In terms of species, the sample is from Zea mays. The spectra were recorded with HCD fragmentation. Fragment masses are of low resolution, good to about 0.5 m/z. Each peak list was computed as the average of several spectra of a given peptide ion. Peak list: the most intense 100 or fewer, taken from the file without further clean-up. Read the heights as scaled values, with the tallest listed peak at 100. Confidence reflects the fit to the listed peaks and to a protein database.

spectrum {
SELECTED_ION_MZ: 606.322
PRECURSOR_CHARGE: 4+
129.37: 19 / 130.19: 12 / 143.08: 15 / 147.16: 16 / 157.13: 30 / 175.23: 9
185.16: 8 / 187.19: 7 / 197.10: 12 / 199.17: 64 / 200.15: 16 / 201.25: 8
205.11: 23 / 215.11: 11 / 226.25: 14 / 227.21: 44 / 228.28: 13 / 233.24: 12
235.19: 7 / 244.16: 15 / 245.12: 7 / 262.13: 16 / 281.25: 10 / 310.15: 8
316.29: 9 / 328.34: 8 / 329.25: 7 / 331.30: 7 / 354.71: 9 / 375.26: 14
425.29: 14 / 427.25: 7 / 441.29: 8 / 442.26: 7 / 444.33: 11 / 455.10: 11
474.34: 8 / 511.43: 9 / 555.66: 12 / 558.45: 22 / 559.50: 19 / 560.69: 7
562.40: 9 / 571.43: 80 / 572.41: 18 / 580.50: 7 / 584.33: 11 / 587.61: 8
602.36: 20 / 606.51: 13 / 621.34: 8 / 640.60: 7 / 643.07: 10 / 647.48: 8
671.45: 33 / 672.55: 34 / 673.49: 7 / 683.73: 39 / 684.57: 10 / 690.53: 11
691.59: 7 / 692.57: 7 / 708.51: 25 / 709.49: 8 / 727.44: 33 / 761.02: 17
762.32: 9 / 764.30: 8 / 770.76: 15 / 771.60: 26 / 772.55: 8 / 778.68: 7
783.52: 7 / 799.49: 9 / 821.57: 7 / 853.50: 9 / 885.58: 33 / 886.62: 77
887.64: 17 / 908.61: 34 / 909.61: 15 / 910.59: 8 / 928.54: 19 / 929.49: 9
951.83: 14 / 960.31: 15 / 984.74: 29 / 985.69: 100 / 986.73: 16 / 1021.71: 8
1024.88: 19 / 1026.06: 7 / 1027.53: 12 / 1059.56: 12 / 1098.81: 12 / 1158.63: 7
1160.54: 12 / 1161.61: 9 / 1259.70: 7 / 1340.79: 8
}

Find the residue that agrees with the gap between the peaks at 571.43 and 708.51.
Observed difference: 137.08. Matching residue: histidine (H). Residue mass: 137.06.

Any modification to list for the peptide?
The answer is no.

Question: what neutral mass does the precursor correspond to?
2421.259 Da, which is the difference m/z − 1.00728 multiplied by 4.

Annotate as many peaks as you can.
143.08 is b_2; 147.16 is y_1; 226.25 is b_3-H2O; 244.16 is b_3; 262.13 is y_2; 375.26 is y_3 or b_4; 455.10 is y_8 2+; 474.34 is y_4; 511.43 is y_9 2+; 571.43 is y_5; 572.41 is y_5 isotope; 640.60 is y_17 3+; 643.07 is b_12-H2O 2+; 683.73 is y_18 3+ or b_19 3+; 690.53 is y_6-H2O or a_7; 692.57 is b_13-H2O 2+; 708.51 is y_6; 709.49 is y_6 isotope; 727.44 is y_19 3+; 761.02 is y_20 3+; 821.57 is y_7; 908.61 is y_8; 909.61 is y_8 isotope; 960.31 is y_17 2+; 1021.71 is y_9; 1024.88 is y_18 2+ or b_19 2+

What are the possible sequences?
{"AATMEDVLREADVISLHPVLDK": "99%"}